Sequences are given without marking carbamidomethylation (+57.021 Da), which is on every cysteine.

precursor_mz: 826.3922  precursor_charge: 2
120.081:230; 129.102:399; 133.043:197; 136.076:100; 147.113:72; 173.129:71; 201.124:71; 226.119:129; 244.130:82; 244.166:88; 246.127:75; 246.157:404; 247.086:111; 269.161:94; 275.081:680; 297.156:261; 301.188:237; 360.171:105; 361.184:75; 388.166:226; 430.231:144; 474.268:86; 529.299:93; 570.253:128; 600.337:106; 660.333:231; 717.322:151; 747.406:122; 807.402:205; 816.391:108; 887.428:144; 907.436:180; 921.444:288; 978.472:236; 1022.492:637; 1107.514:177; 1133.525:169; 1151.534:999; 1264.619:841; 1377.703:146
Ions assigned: 246.157 y2, 361.184 y3, 474.268 y4, 660.333 y6, 807.402 y7, 921.444 y8, 1022.492 y9, 1151.534 y10, 1264.619 y11, 1377.703 y12, 275.081 b3, 388.166 b4, 1133.525 y10-H2O, 247.086 a3, 360.171 a4, 120.081 immonium F, 133.043 immonium C(cam)
Best match: GGCIIETNFGEIDAR
Confidence: firm
Modified residues: only the fixed ones; Calculated monoisotopic mass: 1650.7672 Da; Intensity explained: 63%; Residues the ladder does not order: G1-C3, G10-E11, A14-R15

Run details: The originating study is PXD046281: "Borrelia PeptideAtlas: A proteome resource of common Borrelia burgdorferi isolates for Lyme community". The sample was obtained from Borreliella burgdorferi. Conditions of this sample: run type: fraction series; strain: B31-5A4; extract: total proteome, high pH reversed-phase fractionation; fraction: fraction 13.